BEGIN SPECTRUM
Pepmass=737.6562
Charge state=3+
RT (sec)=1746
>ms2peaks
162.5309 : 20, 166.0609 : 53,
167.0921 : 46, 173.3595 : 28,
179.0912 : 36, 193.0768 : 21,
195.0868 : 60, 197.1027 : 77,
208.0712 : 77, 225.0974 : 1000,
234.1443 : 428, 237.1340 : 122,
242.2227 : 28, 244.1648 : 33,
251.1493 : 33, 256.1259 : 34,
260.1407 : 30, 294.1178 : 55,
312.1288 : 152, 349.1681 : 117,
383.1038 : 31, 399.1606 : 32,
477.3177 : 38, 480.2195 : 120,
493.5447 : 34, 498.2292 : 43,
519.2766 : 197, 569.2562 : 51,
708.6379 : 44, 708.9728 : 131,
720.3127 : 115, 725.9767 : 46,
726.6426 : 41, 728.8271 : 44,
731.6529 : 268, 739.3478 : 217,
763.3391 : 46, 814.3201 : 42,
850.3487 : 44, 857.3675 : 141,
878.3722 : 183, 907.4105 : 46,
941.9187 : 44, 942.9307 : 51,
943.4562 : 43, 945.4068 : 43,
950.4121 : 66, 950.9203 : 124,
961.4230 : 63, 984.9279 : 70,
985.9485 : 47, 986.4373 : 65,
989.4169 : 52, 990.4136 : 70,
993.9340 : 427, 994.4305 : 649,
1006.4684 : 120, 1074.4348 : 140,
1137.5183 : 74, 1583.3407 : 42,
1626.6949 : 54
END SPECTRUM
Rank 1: SHSSVSSC[Carbamidomethyl]LEMKDEDGLDSK [high]
Mods: carbamidomethylation on C8 | Monoisotopic mass: 2209.9467 Da | Precursor error: +0.0 ppm | Neutral mass: 2209.947 Da | Order not fixed by the main ion series: S1-H2, S7-L9, E14-D15, G16-L17, S19-K20
Peak assignments:
ion	m/z
a2	197.1027
b2	225.0974
y2	234.1443
y5++	260.1407
b3-H2O	294.1178
b3	312.1288
y3	349.1681
b4	399.1606
b5-H2O	480.2195
b5	498.2292
y5	519.2766
y10++	569.2562
prec-H2O+++	731.6529
y7	763.3391
b8-H2O	814.3201
y15++	857.3675
y8	878.3722
b9	945.4068
y17++	950.4121
y17++ iso1	950.9203
y18-H2O++	984.9279
b18++	989.4169
y18++	993.9340
y18++ iso1	994.4305
y9	1006.4684
y14	1626.6949

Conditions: The sample originates from Homo sapiens. Experimental condition: strain: K562; treatment: none (nuclear proteome); extract: nuclear extract, FASP digest; method: label-free, SAX fractionation; fraction: SAX pH 4. Which fragmentation method? HCD.